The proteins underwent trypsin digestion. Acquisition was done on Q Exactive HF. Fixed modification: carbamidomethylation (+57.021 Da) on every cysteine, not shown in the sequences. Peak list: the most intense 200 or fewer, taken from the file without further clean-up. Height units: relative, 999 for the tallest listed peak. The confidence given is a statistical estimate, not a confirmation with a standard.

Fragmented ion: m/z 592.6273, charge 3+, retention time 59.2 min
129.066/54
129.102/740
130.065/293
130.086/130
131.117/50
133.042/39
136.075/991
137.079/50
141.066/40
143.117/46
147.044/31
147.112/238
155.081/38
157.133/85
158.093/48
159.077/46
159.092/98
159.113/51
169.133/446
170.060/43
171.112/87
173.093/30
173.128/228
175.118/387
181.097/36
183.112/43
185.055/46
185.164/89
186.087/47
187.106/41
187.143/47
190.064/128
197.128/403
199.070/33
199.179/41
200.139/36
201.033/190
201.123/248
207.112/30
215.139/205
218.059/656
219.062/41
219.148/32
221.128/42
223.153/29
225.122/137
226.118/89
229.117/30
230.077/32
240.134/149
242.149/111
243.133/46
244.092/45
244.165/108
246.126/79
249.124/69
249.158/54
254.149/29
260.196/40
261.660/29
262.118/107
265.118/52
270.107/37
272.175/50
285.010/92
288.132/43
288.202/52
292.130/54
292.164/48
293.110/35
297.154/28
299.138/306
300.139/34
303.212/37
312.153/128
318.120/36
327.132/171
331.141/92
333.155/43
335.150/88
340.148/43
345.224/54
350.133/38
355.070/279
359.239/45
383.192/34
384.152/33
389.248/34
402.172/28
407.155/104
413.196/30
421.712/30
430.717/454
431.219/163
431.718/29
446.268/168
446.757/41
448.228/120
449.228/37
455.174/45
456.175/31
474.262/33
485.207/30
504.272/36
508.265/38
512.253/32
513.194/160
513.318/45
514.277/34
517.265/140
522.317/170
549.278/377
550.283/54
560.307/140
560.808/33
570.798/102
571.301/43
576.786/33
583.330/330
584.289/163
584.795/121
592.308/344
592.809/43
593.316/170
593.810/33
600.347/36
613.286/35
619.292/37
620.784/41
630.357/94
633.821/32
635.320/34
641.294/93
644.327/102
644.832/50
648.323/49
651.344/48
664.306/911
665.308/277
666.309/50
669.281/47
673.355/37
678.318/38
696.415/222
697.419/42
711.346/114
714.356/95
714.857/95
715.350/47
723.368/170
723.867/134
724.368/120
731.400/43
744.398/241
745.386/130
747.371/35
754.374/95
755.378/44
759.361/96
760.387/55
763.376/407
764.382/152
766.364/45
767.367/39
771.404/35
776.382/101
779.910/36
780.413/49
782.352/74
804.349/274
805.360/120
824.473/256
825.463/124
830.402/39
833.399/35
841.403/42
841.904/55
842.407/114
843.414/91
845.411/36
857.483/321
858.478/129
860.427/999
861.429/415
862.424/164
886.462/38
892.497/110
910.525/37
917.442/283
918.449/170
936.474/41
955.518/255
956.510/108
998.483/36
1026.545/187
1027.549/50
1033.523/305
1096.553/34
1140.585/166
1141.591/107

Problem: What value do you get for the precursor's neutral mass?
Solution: Evaluating 3 × (m/z − 1.00728) gives 1774.860 Da.

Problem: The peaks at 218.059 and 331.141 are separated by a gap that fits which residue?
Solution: The match is leucine or isoleucine (L/I): gap 113.082, residue mass 113.084.

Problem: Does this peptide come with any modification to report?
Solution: No reportable modification.

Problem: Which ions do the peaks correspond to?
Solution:
- 133.042: Imm-C(cam)
- 158.093: y1-NH3
- 175.118: y1
- 190.064: a2
- 218.059: b2
- 219.062: b2 iso1
- 288.202: y2
- 292.164: y5(2+)
- 331.141: b3
- 333.155: internal-FNA
- 345.224: y3
- 446.268: y4
- 570.798: y10(2+)
- 571.301: y10(2+) iso1
- 583.330: y5
- 635.320: y11-H2O(2+)
- 644.327: y11(2+)
- 644.832: y11(2+) iso1
- 696.415: y6
- 697.419: y6 iso1
- 714.356: y13-H2O(2+)
- 714.857: y13-NH3(2+)
- 723.368: y13(2+)
- 723.867: y13(2+) iso1
- 724.368: y13(2+) iso2
- 771.404: y14-NH3(2+)
- 779.910: y14(2+)
- 780.413: y14(2+) iso1
- 824.473: y7
- 955.518: y8
- 1026.545: y9
- 1027.549: y9 iso1
- 1140.585: y10
- 1141.591: y10 iso1

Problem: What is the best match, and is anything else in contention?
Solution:
- GCIGTFNAMQLHTGLR - 0.99
Probably co-isolated: YKYGYEIPVDTLCR, charge 3, m/z 592.96; its peaks: y2 335.150, b4 512.253, y4 549.278, y5 664.306, y6 763.376, b6 804.349, y7 860.427, b7 917.442